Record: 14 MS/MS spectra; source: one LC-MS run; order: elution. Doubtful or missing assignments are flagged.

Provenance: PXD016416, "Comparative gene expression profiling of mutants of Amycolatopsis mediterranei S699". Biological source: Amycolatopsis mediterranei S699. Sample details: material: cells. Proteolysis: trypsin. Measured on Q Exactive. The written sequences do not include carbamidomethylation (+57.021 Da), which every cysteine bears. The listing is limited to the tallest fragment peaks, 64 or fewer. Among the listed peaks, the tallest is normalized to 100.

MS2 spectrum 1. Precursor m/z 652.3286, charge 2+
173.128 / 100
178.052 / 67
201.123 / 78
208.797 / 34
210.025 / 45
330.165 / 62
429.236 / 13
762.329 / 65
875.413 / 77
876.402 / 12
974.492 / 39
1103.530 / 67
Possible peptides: {"TVEVLNTDAEGR": "probable, 90%"}
Matched intensity: 76%
Cleavages seen: 4 of 11
Peak identities: 173.128 = a2, 201.123 = b2, 330.165 = b3, 429.236 = b4, 762.329 = y7, 875.413 = y8, 974.492 = y9, 1103.530 = y10

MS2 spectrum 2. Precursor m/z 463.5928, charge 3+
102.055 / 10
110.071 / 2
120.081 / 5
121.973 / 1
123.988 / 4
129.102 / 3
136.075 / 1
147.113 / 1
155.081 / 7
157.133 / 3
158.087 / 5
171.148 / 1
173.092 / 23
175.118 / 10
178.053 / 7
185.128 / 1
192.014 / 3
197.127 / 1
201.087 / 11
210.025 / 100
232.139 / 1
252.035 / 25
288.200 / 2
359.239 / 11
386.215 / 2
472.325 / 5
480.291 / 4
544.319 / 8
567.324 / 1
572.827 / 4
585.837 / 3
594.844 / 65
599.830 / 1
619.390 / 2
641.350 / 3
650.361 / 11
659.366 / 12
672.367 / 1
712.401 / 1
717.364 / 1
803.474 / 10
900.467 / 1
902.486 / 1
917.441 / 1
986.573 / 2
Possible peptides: {"AETQRPSFIALR": "confident, 99%"}
Matched intensity: 52%
Cleavages seen: 10 of 11
Peak identities: 102.055 = immonium E, 120.081 = immonium F, 157.133 = internal IA-CO, 173.092 = a2, 175.118 = y1, 185.128 = internal IA, 201.087 = b2, 288.200 = y2, 359.239 = y3, 386.215 = internal TQR, 472.325 = y4, 480.291 = y8^2, 544.319 = y9^2, 585.837 = y10-H2O^2, 594.844 = y10^2, 619.390 = y5, 650.361 = y11-H2O^2, 659.366 = y11^2, 803.474 = y7, 917.441 = b8

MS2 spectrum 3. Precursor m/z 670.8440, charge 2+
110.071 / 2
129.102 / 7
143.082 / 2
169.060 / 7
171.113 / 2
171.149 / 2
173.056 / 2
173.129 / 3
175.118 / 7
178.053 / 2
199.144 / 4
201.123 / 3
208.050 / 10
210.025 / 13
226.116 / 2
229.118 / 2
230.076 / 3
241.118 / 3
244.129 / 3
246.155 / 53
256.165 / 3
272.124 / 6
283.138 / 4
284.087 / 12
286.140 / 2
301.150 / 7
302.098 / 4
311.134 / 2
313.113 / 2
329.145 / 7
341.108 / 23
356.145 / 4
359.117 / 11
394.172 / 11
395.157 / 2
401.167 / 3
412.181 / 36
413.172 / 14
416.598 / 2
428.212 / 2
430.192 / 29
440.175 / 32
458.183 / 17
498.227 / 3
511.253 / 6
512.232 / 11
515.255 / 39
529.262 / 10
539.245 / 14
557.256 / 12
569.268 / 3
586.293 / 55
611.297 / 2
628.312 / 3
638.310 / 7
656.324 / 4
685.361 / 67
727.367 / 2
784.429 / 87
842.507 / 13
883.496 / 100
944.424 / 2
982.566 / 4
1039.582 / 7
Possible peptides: {"EGDGVVVVAGPDAR": "confident, 99%"}
Matched intensity: 78%
Cleavages seen: 9 of 13
Peak identities: 169.060 = b2-H2O, 171.113 = internal VA, 171.149 = internal VV-CO, 173.056 = internal GD, 175.118 = y1, 199.144 = internal VV, 226.116 = internal AGP, 230.076 = internal GDG, 246.155 = y2, 256.165 = internal GVV, 272.124 = internal DGV, 284.087 = b3-H2O, 302.098 = b3, 329.145 = internal GDGV, 341.108 = b4-H2O, 359.117 = b4, 430.192 = a5, 440.175 = b5-H2O, 458.183 = b5, 498.227 = y5-NH3, 515.255 = y5, 529.262 = a6, 539.245 = b6-H2O, 557.256 = b6, 569.268 = y6-NH3, 586.293 = y6, 638.310 = b7-H2O, 656.324 = b7, 685.361 = y7, 784.429 = y8, 883.496 = y9, 982.566 = y10, 1039.582 = y11

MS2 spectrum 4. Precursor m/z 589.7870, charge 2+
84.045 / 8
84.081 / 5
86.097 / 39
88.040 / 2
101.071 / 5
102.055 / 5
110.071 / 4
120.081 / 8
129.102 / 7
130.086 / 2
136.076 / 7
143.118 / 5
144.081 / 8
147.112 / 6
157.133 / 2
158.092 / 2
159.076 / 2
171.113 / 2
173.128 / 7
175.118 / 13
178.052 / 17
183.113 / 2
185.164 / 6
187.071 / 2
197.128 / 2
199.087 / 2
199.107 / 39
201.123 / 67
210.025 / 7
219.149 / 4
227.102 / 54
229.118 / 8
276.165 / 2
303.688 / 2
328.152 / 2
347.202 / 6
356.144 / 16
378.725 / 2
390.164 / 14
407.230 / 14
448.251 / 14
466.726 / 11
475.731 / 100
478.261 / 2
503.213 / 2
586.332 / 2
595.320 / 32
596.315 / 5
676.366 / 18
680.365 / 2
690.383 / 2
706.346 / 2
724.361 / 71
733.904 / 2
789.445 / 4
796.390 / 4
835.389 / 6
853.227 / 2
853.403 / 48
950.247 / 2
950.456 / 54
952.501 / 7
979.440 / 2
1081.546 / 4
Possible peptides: {"DLPEEFTATR": "confident, 99%"}
Matched intensity: 64%
Cleavages seen: 8 of 9
Peak identities: 84.045 = immonium E-H2O, 86.097 = immonium L/I, 88.040 = a1, 102.055 = immonium E, 120.081 = immonium F, 158.092 = y1-NH3, 175.118 = y1, 201.123 = a2, 229.118 = b2, 276.165 = y2, 347.202 = y3, 356.144 = internal PEE, 448.251 = y4, 466.726 = y8-H2O^2, 475.731 = y8^2, 503.213 = internal PEEF, 595.320 = y5, 706.346 = y6-H2O, 724.361 = y6, 835.389 = y7-H2O, 853.403 = y7, 950.456 = y8
Apparently also in the isolation window: PEYLPTAPYK (2+, m/z 589.81): 147.112 = y1, 227.102 = b2, 390.164 = b3, 407.230 = y3, 676.366 = y6, 789.445 = y7

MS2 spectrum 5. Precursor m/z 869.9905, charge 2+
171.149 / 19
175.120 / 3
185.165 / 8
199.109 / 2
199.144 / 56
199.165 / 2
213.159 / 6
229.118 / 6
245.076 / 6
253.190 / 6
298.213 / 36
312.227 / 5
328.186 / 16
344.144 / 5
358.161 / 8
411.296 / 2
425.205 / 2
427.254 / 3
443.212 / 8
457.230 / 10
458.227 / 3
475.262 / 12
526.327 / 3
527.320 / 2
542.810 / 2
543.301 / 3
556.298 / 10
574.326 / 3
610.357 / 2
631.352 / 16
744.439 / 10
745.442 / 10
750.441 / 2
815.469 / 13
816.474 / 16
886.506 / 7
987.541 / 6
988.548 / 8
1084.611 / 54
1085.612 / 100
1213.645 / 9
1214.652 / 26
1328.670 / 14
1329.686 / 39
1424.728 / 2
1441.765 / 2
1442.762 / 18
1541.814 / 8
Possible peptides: {"VVVLDEPTAALGVAQTR": "confident, 99%"}
Matched intensity: 58%
Cleavages seen: 13 of 16
Peak identities: 171.149 = a2, 175.120 = y1, 185.165 = internal VL-CO, 199.109 = internal PT, 199.144 = b2, 213.159 = internal VL, 229.118 = internal LD, 245.076 = internal DE, 298.213 = b3, 312.227 = internal VVL, 328.186 = internal VLD, 358.161 = internal LDE, 411.296 = b4, 427.254 = internal VVLD, 457.230 = internal VLDE, 458.227 = y4-NH3, 475.262 = y4, 526.327 = b5, 542.810 = y11^2, 574.326 = y5, 631.352 = y6, 744.439 = y7, 815.469 = y8, 886.506 = y9, 987.541 = y10, 988.548 = y10 isotope, 1084.611 = y11, 1213.645 = y12, 1328.670 = y13, 1424.728 = y14-NH3, 1441.765 = y14

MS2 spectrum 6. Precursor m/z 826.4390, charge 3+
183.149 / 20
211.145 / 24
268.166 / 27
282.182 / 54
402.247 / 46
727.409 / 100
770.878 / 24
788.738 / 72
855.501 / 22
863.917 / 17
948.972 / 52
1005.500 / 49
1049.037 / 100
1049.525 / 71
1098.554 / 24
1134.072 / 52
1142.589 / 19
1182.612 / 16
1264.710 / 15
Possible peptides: {"LPAVSLGLWHNFGDDKPLDVQR": "confident, 99%"}
Matched intensity: 89%
Cleavages seen: 12 of 21
Peak identities: 183.149 = a2, 211.145 = b2, 268.166 = internal PAV, 282.182 = b3, 402.247 = y3, 727.409 = y6, 770.878 = y13^2, 788.738 = y21^3, 855.501 = y7, 863.917 = y14^2, 948.972 = y16^2, 1005.500 = y17^2, 1049.037 = y18^2, 1098.554 = y19^2, 1134.072 = y20^2, 1142.589 = y10, 1182.612 = y21^2

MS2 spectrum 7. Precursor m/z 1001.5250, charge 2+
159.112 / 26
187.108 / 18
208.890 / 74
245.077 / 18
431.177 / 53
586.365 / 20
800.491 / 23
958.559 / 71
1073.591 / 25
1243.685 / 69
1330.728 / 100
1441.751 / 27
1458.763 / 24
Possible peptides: {"SVEDIQSGLDGTTLAGAVLR": "probable, 90%"}
Matched intensity: 87%
Cleavages seen: 9 of 19
Peak identities: 159.112 = a2, 187.108 = b2, 245.077 = internal ED, 431.177 = b4, 586.365 = y6, 800.491 = y8, 958.559 = y10, 1073.591 = y11, 1243.685 = y13, 1330.728 = y14, 1441.751 = y15-NH3, 1458.763 = y15

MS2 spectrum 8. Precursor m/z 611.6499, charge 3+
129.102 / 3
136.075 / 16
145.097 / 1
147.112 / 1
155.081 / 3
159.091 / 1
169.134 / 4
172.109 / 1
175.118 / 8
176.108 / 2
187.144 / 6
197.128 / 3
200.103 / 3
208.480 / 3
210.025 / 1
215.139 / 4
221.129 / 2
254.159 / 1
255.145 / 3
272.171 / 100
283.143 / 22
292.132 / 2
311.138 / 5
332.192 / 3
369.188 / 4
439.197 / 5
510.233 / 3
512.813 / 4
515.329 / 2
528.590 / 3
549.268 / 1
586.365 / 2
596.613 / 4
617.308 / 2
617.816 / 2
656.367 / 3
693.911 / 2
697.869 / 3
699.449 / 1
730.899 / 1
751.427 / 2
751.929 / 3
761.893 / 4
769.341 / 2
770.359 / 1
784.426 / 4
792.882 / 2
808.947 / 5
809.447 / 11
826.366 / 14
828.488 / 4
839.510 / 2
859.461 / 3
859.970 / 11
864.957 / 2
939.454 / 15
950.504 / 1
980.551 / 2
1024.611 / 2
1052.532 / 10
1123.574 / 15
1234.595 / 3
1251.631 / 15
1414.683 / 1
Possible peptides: {"FYQALLGGEVDRPDPR": "probable, 90%"}
Matched intensity: 47%
Cleavages seen: 6 of 15
Peak identities: 136.075 = immonium Y, 172.109 = internal QA-CO, 175.118 = y1, 200.103 = internal QA, 254.159 = y2-H2O, 255.145 = y2-NH3, 272.171 = y2, 283.143 = a2, 311.138 = b2, 369.188 = y3-H2O, 439.197 = b3, 510.233 = b4, 549.268 = y10^2, 697.869 = y13^2, 761.893 = y14^2

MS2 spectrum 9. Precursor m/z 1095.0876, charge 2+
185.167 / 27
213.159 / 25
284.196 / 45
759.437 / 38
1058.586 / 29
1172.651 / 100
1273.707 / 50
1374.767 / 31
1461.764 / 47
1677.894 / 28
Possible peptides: {"VLAVEDTSTTGGSVLTAVEALR": "probable, 90%"}
Matched intensity: 93%
Cleavages seen: 8 of 21
Peak identities: 185.167 = a2, 213.159 = b2, 284.196 = b3, 759.437 = y7, 1172.651 = y12, 1273.707 = y13, 1374.767 = y14, 1461.764 = y15, 1677.894 = y17

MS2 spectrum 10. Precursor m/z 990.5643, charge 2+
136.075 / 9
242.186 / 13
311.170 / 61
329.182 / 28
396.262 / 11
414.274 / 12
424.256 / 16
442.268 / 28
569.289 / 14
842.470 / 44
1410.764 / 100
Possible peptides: {"AGLSLKPGTALEPWLDALK": "possible, 60%"}
Peak identities: 242.186 = y2-H2O, 311.170 = b4-H2O, 329.182 = b4, 396.262 = internal LKPG, 414.274 = a5, 424.256 = b5-H2O, 442.268 = b5, 569.289 = internal PGTALE, 842.470 = y7, 1410.764 = y13

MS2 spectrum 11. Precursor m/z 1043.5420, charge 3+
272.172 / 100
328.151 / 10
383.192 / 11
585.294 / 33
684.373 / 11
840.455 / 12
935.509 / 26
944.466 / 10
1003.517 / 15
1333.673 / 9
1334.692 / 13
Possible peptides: {"APRPWDVLPTEAPAVDPAELYGVVPTDPR": "probable, 90%"}
Matched intensity: 91%
Cleavages seen: 7 of 28
Peak identities: 272.172 = y2, 328.151 = internal PTE, 383.192 = internal PAVD, 585.294 = y5, 684.373 = y6, 840.455 = y8, 935.509 = b8, 1003.517 = y9, 1333.673 = b12

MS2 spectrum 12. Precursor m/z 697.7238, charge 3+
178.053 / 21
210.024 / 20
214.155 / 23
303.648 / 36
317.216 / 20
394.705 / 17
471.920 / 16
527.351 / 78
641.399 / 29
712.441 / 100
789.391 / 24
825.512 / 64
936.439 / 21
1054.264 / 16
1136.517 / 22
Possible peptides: {"QLDGAHIAFAELLANPIGLK": "probable, 90%"}
Matched intensity: 59%
Cleavages seen: 4 of 19
Peak identities: 214.155 = a2, 317.216 = y3, 394.705 = b8-H2O^2, 527.351 = y5, 641.399 = y6, 789.391 = b8-NH3, 825.512 = y8, 936.439 = b9-NH3, 1136.517 = b11-NH3

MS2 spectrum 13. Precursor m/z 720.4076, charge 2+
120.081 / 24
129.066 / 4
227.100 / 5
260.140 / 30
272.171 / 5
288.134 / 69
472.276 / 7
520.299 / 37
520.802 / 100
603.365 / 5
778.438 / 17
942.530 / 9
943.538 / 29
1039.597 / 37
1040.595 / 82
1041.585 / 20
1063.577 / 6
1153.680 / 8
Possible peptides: {"TWLPPEIFALPR": "probable, 90%"}
Matched intensity: 45%
Cleavages seen: 5 of 11
Peak identities: 120.081 = immonium F, 227.100 = internal PE, 260.140 = a2, 272.171 = y2, 288.134 = b2, 520.299 = y9^2, 603.365 = y5, 942.530 = y8, 1039.597 = y9

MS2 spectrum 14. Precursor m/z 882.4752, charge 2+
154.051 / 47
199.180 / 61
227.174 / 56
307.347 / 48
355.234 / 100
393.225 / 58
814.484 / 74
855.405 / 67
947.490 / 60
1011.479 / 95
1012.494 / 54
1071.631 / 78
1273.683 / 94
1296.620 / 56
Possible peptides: {"LLQLGDIGVSLM[+15.9949]DAFR": "probable, 90%"}
Matched intensity: 58%
Cleavages seen: 6 of 15
Peak identities: 199.180 = a2, 227.174 = b2, 355.234 = b3, 393.225 = y3, 855.405 = y7, 947.490 = y9-CH4SO, 1011.479 = y9, 1296.620 = y12